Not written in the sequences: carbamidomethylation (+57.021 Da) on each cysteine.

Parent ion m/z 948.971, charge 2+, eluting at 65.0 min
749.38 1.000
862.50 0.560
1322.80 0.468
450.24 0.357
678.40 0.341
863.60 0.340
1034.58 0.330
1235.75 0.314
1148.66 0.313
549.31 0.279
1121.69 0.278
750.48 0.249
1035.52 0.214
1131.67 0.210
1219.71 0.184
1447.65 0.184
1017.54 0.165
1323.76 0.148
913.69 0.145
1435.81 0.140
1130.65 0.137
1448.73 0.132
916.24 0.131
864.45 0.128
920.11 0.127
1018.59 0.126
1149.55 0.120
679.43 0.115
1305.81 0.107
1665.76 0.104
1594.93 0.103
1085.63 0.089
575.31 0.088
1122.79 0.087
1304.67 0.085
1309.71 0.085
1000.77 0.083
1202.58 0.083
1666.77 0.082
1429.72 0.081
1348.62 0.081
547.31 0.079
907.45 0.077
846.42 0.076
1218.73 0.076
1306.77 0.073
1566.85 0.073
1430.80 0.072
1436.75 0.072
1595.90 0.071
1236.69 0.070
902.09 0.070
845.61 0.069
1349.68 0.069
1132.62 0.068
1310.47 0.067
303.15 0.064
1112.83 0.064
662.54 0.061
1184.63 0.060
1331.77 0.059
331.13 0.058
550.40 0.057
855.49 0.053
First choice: no peptide assigned
Measured neutral mass: 1895.927 Da

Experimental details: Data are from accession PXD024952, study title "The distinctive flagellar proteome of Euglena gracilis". The sample is from Euglena gracilis. Sample conditions: strain: Z1; medium: Hutner's medium; material: flagellar fraction. The protease here was trypsin. Instrument used: LTQ Orbitrap Velos. Fragmentation used: CID. Fragment m/z values are accurate only to about 0.5.